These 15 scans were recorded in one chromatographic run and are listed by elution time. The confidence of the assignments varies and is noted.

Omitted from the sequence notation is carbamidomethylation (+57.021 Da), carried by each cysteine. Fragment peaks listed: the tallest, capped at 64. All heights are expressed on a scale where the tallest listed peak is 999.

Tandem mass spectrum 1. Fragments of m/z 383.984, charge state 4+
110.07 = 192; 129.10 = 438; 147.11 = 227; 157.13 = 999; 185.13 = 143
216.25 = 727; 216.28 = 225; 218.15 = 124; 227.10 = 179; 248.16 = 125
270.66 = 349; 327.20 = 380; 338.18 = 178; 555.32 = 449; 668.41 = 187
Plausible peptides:
#1 AIPEKNVLLSHLAK (90%)
Calculated mass: 1531.9086 Da | Observed mass: 1531.907 Da
Peak labels: {"110.07": "immonium H", "129.10": "y1-H2O", "147.11": "y1", "157.13": "a2", "185.13": "b2", "218.15": "y2", "227.10": "int. PE", "327.20": "int. NVL", "338.18": "int. LSH", "555.32": "y5", "668.41": "y6"}

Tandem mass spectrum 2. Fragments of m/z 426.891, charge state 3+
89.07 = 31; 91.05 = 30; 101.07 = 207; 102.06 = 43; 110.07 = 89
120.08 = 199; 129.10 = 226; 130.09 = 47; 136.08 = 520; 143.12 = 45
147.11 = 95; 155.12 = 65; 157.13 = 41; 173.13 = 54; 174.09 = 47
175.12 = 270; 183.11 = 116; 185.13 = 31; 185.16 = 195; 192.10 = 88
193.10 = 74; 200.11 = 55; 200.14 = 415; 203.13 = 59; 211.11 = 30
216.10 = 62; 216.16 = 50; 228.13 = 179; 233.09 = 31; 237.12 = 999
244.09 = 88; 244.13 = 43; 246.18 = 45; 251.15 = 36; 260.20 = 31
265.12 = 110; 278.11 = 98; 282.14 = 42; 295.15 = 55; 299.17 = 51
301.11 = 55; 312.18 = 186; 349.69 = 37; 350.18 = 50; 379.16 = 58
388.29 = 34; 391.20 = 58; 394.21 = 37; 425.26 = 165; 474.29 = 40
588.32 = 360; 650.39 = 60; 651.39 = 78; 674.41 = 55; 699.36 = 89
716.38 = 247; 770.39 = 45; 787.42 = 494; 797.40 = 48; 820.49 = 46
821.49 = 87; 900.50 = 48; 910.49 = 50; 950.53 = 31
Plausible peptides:
#1 TYNLAQYLHR (99%)
Calculated mass: 1277.6517 Da | Observed mass: 1277.651 Da
Peak labels: {"101.07": "immonium Q", "110.07": "immonium H", "136.08": "immonium Y", "157.13": "int. LA-CO", "175.12": "y1", "185.13": "int. LA", "200.14": "int. NL-CO", "228.13": "int. NL", "237.12": "a2", "251.15": "int. LH", "265.12": "b2", "278.11": "int. YN", "295.15": "y2-NH3", "299.17": "int. NLA", "312.18": "y2", "350.18": "y5-NH3++", "379.16": "b3", "391.20": "int. YNL", "394.21": "y6++", "425.26": "y3", "588.32": "y4", "699.36": "y5-NH3", "716.38": "y5", "770.39": "y6-NH3", "787.42": "y6", "900.50": "y7"}

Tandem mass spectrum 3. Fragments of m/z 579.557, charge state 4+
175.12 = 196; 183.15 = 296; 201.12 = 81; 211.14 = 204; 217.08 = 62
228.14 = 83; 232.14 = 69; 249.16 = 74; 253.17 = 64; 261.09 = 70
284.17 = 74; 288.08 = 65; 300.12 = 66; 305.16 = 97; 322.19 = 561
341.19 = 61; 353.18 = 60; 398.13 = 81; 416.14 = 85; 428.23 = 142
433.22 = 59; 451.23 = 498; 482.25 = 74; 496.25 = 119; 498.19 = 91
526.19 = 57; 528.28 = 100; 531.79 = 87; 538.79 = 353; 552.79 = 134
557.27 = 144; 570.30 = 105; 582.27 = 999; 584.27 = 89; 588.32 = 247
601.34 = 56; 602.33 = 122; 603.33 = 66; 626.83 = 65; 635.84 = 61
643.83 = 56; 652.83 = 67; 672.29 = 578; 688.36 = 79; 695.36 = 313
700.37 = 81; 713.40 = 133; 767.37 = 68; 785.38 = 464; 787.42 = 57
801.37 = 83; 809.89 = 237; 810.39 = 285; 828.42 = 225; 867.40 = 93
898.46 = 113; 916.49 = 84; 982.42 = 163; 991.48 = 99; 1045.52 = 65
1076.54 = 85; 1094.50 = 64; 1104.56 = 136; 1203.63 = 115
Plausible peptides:
#1 LPIGYTKPDSPTFIIDESGHK (90%)
Calculated mass: 2314.1845 Da | Observed mass: 2314.199 Da
Peak labels: {"183.15": "a2", "211.14": "b2", "284.17": "y2", "300.12": "int. PDS", "341.19": "y3", "428.23": "y4", "528.28": "b10-NH3++", "557.27": "y5", "626.83": "b12-H2O++", "635.84": "b12++", "672.29": "y6", "700.37": "b13-H2O++", "767.37": "y7-H2O", "785.38": "y7", "898.46": "y8", "1045.52": "y9", "1076.54": "b20-NH3++"}
Further peaks fit a co-eluting peptide: LREEGKDYIVQDGDIMEFR (4+), giving y1 175.12, y2 322.19, y3 451.23, y4 582.27, y5 695.36, b6 713.40, y6 810.39, b7 828.42, y7 867.40, y8 982.42, b8 991.48, b9 1104.56, b10 1203.63

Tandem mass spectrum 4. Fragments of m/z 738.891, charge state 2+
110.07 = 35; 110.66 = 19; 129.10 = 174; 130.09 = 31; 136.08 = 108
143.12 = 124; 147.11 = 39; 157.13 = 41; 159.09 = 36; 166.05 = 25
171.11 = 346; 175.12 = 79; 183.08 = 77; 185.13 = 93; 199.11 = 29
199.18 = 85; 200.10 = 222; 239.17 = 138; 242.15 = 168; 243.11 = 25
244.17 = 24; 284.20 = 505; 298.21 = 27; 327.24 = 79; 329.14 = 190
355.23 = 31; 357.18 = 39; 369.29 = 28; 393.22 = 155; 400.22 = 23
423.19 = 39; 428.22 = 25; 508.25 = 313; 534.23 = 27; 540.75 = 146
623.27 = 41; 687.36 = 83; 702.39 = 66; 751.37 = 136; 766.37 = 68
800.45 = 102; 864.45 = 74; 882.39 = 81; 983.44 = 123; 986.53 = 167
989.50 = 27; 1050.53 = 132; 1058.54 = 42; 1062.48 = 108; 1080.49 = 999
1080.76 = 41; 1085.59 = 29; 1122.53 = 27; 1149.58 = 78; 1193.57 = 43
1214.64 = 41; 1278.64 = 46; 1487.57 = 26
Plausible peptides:
#1 IAGIIENPEFVM[+15.9949]K (90%)
Calculated mass: 1475.7694 Da | Observed mass: 1475.767 Da
Peak labels: {"129.10": "y1-H2O", "130.09": "y1-NH3", "147.11": "y1", "157.13": "a2", "185.13": "b2", "242.15": "b3", "327.24": "a4", "355.23": "b4", "393.22": "y3", "766.37": "y6", "1058.54": "y9-CH4SO", "1122.53": "y9"}

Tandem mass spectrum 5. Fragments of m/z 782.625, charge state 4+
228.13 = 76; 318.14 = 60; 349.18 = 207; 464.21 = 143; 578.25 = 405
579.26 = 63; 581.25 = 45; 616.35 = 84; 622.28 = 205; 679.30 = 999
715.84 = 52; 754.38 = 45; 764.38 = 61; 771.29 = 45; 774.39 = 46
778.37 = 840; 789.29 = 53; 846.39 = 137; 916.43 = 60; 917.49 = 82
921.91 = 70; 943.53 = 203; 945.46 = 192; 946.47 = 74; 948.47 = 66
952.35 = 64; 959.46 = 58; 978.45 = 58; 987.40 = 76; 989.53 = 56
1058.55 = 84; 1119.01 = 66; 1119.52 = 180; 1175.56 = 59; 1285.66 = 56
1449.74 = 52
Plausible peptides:
#1 YPKDQVDVLNLYGDKGDGSDGIVTNDSSR (90%)
Calculated mass: 3126.4742 Da | Observed mass: 3126.471 Da
Peak labels: {"228.13": "int. QV", "349.18": "y3", "464.21": "y4", "578.25": "y5", "679.30": "y6", "778.37": "y7", "846.39": "b7", "921.91": "y18++", "945.46": "b8", "948.47": "y9", "978.45": "y19++", "1058.55": "b9", "1119.01": "b21++", "1175.56": "b22++", "1285.66": "b11"}

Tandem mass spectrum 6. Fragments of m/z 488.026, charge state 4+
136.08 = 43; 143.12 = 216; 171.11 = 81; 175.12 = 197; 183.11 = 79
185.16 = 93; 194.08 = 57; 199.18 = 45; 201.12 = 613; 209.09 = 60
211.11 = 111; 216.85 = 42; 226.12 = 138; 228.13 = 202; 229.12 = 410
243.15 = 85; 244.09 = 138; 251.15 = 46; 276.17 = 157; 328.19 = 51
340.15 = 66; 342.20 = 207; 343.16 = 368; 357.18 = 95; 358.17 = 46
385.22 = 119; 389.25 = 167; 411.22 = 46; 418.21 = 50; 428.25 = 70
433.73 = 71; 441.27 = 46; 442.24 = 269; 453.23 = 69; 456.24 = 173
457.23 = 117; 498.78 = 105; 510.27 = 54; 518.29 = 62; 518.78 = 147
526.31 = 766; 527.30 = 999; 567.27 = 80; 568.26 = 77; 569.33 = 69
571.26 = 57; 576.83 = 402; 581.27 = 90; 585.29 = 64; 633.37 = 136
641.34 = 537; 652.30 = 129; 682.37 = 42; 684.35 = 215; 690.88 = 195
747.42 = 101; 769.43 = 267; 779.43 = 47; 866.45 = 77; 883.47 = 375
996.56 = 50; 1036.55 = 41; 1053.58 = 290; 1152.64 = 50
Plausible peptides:
#1 VQDLLDLVGLNKDHLTR (99%)
Calculated mass: 1948.0742 Da | Observed mass: 1948.075 Da
Peak labels: {"143.12": "int. GL-CO", "171.11": "int. GL", "175.12": "y1", "201.12": "int. DL-CO", "211.11": "b2-NH3", "228.13": "b2", "229.12": "int. DL", "243.15": "int. NK", "244.09": "int. QD", "251.15": "int. HL", "276.17": "y2", "328.19": "int. DLV", "342.20": "int. DLL", "343.16": "b3", "357.18": "int. QDL", "358.17": "int. NKD", "385.22": "y6++", "389.25": "y3", "428.25": "a4", "433.73": "y7-NH3++", "441.27": "int. LDLV", "442.24": "y7++", "456.24": "b4", "457.23": "int. DLLD", "498.78": "y8++", "518.29": "y9-H2O++", "518.78": "y9-NH3++", "526.31": "y4", "527.30": "y9++", "576.83": "y10++", "633.37": "y11++", "641.34": "y5", "682.37": "y12-NH3++", "684.35": "b6", "690.88": "y12++", "747.42": "y13++", "769.43": "y6", "779.43": "b7-H2O", "866.45": "y7-NH3", "883.47": "y7", "996.56": "y8", "1036.55": "y9-NH3", "1053.58": "y9", "1152.64": "y10"}

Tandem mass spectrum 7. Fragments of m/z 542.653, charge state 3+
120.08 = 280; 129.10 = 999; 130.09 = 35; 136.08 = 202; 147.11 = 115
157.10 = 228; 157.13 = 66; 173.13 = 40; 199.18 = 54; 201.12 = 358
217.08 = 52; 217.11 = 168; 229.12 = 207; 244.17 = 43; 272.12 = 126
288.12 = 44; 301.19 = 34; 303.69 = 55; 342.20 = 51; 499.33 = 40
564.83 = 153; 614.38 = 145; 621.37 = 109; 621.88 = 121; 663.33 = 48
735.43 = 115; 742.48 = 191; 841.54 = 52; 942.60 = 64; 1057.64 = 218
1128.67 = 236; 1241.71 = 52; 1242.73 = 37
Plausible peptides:
#1 GVDILADTVKVTLGPK (99%)
Calculated mass: 1624.9400 Da | Observed mass: 1624.937 Da
Peak labels: {"129.10": "a2", "130.09": "y1-NH3", "147.11": "y1", "157.10": "b2", "173.13": "int. TV-CO", "201.12": "int. TV", "217.08": "int. DT", "229.12": "int. DI", "244.17": "y2", "272.12": "b3", "288.12": "int. ADT", "301.19": "y3", "342.20": "int. DIL", "564.83": "y11++", "614.38": "y6", "621.37": "y12++", "621.88": "y12++ 13C", "735.43": "y14++", "742.48": "y7", "841.54": "y8", "942.60": "y9", "1057.64": "y10", "1128.67": "y11"}

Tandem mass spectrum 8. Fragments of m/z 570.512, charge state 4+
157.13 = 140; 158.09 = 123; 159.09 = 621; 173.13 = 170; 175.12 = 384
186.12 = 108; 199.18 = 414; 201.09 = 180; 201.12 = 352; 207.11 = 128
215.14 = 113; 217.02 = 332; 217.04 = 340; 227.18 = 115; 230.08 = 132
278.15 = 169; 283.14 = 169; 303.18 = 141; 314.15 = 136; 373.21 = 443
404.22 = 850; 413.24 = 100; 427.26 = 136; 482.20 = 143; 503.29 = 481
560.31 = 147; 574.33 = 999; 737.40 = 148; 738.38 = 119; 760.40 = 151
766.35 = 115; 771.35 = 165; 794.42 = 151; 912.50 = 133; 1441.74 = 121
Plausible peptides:
#1 NAQGQWFYFDNNGYAVTGAR (90%)
Calculated mass: 2278.0192 Da | Observed mass: 2278.019 Da
Peak labels: {"158.09": "a2", "159.09": "immonium W", "173.13": "int. VT-CO", "175.12": "y1", "201.12": "int. VT", "230.08": "int. DN", "303.18": "y3", "314.15": "b3", "404.22": "y4", "482.20": "b5-NH3", "503.29": "y5", "574.33": "y6", "737.40": "y7", "794.42": "y8"}

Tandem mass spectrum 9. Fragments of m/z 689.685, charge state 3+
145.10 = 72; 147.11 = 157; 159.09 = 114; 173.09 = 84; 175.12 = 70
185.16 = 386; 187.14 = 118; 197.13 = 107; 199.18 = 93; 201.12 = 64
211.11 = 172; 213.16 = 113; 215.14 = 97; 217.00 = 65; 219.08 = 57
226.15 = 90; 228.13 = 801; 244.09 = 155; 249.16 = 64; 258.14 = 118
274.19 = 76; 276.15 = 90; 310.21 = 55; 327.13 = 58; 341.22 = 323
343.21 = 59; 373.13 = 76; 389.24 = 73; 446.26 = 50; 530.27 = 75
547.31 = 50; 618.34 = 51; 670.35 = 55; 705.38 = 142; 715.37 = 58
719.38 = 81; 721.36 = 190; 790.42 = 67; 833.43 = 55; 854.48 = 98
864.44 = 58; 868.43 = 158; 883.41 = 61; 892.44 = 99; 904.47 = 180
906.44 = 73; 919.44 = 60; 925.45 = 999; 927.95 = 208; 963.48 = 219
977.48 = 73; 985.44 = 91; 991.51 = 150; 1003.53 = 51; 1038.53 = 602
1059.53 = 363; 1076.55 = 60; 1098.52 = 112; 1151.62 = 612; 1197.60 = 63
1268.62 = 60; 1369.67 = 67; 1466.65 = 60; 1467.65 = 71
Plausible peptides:
#1 TAAGDTLEAAYVNATATIGEK (90%)
Calculated mass: 2066.0168 Da | Observed mass: 2066.033 Da
Peak labels: {"145.10": "a2", "147.11": "y1", "173.09": "b2", "258.14": "y2-H2O", "276.15": "y2", "446.26": "y4", "547.31": "y5", "618.34": "y6", "719.38": "y7", "790.42": "y8", "883.41": "b10-H2O", "904.47": "y9", "1003.53": "y10"}
Further peaks fit a co-eluting peptide: VQLIGFGNFEVR (2+), giving y1 175.12, b2 228.13, y2 274.19, b3 341.22, y6 721.36, y7 868.43, y8 925.45, y9 1038.53, y10 1151.62

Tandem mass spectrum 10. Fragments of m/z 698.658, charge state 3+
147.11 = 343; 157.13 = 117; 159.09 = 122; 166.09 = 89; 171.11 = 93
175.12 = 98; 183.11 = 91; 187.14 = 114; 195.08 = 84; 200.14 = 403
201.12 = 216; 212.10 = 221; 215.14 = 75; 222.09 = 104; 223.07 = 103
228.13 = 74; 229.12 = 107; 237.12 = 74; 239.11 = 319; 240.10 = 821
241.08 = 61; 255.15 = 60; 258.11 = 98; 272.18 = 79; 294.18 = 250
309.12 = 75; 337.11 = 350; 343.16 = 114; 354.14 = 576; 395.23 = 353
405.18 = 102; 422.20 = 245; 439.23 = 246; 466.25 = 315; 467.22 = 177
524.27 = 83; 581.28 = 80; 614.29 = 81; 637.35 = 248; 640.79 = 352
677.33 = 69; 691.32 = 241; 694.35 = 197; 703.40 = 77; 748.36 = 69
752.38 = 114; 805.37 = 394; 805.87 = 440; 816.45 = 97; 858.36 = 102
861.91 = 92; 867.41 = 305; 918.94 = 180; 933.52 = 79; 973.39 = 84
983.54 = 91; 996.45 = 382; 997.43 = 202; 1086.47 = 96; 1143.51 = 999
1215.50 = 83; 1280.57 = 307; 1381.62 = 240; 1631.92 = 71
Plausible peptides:
#1 EQNIDITHFEDDLETFK (99%)
Calculated mass: 2092.9589 Da | Observed mass: 2092.952 Da
Peak labels: {"147.11": "y1", "187.14": "int. IT-CO", "200.14": "int. NI-CO", "201.12": "int. ID-CO", "215.14": "int. IT", "228.13": "int. NI", "229.12": "int. ID", "239.11": "int. TH", "240.10": "b2-H2O", "241.08": "b2-NH3", "258.11": "b2", "294.18": "y2", "343.16": "int. NID", "354.14": "b3-H2O", "395.23": "y3", "467.22": "b4-H2O", "524.27": "y4", "614.29": "b10++", "637.35": "y5", "640.79": "y10++", "691.32": "y11++", "752.38": "y6", "805.37": "y13++", "805.87": "y13++ 13C", "861.91": "y14++", "867.41": "y7", "918.94": "y15++", "996.45": "y8", "1143.51": "y9", "1280.57": "y10", "1381.62": "y11"}

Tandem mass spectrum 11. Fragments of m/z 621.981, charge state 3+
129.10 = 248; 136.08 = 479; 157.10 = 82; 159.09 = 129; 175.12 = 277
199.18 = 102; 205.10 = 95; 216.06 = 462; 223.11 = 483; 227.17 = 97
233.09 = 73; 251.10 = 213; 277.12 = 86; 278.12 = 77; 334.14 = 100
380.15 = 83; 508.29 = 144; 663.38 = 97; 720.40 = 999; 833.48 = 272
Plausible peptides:
#1 SYEFYVNQLGFEVIR (90%)
Calculated mass: 1862.9203 Da | Observed mass: 1862.921 Da
Peak labels: {"136.08": "immonium Y", "175.12": "y1", "223.11": "a2", "233.09": "b2-H2O", "251.10": "b2", "380.15": "b3", "663.38": "y5", "720.40": "y6", "833.48": "y7"}

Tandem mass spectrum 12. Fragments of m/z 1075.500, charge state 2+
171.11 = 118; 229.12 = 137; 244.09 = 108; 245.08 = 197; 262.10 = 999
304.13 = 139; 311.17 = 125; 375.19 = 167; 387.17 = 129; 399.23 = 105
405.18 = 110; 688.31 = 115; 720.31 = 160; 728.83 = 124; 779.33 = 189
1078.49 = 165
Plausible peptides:
#1 GLSSTNYYDSALTTMAVLDQ (60%)
Observed mass: 2148.985 Da
Peak labels: {"171.11": "b2", "229.12": "int. LD", "244.09": "y2-H2O", "245.08": "y2-NH3", "262.10": "y2", "304.13": "int. TMA", "375.19": "y3", "405.18": "int. TTMA"}

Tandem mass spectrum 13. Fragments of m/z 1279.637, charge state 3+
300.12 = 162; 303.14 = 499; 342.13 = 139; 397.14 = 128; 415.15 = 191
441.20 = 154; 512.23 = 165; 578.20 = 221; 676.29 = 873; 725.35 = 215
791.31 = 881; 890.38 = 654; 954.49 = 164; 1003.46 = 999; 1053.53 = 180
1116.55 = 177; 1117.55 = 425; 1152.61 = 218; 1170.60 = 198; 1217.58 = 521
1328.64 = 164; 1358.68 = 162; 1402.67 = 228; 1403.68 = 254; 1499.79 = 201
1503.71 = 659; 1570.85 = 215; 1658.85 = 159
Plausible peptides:
#1 LSKPEDVANVVSFLASPDSDYVTGQTILVDGGMQFH (90%)
Calculated mass: 3835.8615 Da | Observed mass: 3835.889 Da
Peak labels: {"300.12": "int. SPD", "303.14": "y2", "342.13": "int. PED", "415.15": "int. PDSD", "441.20": "int. PEDV", "512.23": "int. PEDVA", "676.29": "y6", "791.31": "y7", "890.38": "y8", "954.49": "b9", "1003.46": "y9", "1116.55": "y10", "1152.61": "b11", "1328.64": "y12-NH3", "1402.67": "y13", "1403.68": "y13 13C", "1499.79": "b14", "1503.71": "y14", "1570.85": "b15"}

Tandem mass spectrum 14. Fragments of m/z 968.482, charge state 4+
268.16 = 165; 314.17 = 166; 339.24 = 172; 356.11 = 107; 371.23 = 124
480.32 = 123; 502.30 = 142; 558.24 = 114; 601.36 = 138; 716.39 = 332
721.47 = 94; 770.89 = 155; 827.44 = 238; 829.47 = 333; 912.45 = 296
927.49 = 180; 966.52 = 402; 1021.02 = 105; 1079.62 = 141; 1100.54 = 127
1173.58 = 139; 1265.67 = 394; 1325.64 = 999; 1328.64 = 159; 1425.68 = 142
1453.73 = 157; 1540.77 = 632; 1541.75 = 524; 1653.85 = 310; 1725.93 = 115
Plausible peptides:
#1 LAEEDPTFRVETNVETGETVISGMGELHLDVLVDR (90%)
Calculated mass: 3869.8993 Da | Observed mass: 3869.899 Da
Peak labels: {"314.17": "b3", "502.30": "y4", "558.24": "b5", "601.36": "y5", "716.39": "y6", "770.89": "y14++", "827.44": "y15++", "829.47": "y7", "927.49": "y17++", "966.52": "y8", "1079.62": "y9", "1100.54": "b20-H2O++", "1265.67": "y11", "1453.73": "y13", "1540.77": "y14", "1653.85": "y15"}

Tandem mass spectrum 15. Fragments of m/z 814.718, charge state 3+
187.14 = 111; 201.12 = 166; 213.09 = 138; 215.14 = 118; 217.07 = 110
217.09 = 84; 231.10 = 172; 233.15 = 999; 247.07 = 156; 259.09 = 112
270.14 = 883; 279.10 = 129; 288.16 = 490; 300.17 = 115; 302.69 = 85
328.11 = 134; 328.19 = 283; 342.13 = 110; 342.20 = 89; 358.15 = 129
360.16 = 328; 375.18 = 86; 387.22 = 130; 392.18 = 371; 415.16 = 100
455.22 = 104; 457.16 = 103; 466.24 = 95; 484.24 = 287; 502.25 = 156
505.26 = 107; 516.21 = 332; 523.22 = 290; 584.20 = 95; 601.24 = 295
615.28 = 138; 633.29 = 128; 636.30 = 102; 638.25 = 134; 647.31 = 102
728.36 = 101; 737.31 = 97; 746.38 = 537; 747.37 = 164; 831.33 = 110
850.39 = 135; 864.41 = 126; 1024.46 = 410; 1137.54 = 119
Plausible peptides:
#1 SSLVDMLYDIIWGNQDTEETL (90%)
Calculated mass: 2441.1308 Da | Observed mass: 2441.132 Da
Peak labels: {"201.12": "int. SL", "213.09": "int. TE-H2O", "215.14": "y2-H2O", "231.10": "int. TE", "233.15": "y2", "247.07": "int. DM", "259.09": "int. EE", "270.14": "b3-H2O", "279.10": "int. YD", "288.16": "b3", "300.17": "int. IW", "328.19": "int. LVD", "342.20": "int. DII", "358.15": "int. WGN", "360.16": "int. DML", "387.22": "b4", "392.18": "int. LYD", "484.24": "b5-H2O", "502.25": "b5", "523.22": "int. DMLY", "615.28": "b6-H2O", "633.29": "b6", "728.36": "b7-H2O", "746.38": "b7", "1024.46": "b9", "1137.54": "b10"}

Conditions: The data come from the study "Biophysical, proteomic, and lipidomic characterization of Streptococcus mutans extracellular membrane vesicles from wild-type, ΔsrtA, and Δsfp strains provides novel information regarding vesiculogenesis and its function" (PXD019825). This one is from Streptococcus mutans serotype C. Experimental condition: material: cytoplasmic membrane; medium: Terleckyj defined medium; genotype: srtA deletion. Peptides were generated by digestion with trypsin. Measured on Q Exactive HF.